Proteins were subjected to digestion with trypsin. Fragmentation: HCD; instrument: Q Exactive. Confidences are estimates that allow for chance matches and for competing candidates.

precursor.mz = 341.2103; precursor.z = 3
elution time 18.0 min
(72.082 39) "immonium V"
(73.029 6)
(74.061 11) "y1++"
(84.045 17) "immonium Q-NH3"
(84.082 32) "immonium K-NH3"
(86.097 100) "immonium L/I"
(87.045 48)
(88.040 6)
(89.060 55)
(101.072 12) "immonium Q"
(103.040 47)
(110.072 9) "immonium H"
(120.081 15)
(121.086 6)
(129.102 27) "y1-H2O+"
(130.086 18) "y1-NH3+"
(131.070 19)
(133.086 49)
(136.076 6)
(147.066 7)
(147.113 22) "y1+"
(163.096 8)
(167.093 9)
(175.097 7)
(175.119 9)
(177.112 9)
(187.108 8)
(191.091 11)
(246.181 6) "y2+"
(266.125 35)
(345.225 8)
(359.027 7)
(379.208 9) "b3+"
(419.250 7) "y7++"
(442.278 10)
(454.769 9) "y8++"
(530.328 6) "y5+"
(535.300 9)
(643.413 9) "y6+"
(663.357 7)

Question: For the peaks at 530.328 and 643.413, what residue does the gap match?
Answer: gap=113.085; residue=leucine or isoleucine (L/I); residue mass=113.084

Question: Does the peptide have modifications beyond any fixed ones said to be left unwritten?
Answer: Yes. What should be reported: carbamidomethylation on H3.

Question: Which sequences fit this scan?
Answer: LAH[Carbamidomethyl]LGVQVK (0.90)

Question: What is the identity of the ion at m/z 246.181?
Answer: m/z 246.181 is y2+: the last 2 residues (VK), charge 1+.

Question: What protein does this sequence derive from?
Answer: Dolichyl-diphosphooligosaccharide--protein glycosyltransferase subunit 1 (RPN1, P04843), residues 81 to 89.

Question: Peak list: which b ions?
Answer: b3.